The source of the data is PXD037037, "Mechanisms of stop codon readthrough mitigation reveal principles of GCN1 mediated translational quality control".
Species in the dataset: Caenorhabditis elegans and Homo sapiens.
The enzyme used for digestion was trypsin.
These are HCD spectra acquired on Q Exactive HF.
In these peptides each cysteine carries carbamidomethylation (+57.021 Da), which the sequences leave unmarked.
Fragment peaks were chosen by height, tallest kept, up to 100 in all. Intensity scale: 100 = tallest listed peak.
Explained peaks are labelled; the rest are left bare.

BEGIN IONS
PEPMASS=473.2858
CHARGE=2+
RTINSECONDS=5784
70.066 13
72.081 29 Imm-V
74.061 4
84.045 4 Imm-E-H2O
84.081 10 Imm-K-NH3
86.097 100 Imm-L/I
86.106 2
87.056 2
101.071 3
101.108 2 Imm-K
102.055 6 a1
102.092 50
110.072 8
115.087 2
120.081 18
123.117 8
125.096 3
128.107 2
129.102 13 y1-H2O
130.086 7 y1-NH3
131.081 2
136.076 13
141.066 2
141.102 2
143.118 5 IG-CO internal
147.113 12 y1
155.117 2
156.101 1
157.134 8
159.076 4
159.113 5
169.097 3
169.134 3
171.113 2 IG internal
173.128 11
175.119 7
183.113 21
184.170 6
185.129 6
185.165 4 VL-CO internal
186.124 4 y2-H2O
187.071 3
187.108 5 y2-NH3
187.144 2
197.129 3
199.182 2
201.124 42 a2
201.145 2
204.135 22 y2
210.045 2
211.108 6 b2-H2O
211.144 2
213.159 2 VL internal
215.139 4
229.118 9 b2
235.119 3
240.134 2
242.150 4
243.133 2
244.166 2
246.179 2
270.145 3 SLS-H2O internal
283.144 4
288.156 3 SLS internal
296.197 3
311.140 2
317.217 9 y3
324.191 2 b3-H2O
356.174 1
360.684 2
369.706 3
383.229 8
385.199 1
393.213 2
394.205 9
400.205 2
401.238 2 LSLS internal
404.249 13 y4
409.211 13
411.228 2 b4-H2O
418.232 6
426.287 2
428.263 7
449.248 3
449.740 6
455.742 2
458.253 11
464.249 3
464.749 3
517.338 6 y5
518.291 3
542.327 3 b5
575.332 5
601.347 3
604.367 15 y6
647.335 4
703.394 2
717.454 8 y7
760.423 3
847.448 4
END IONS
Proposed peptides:
1. EVLSLSIGK (confidence 0.99)
Mods: none
Elemental formula: C42H76N10O14
Calculated mass: 944.5542 Da
Error: +3.0 ppm
Intensity explained: 49%
Bond coverage: 7 of 8
Source protein: Elongation factor Ts, mitochondrial (tsfm-1, Q20819)
Location: 161-169
Neutral mass: 944.557 Da
Stretches of unproven order: E1-V2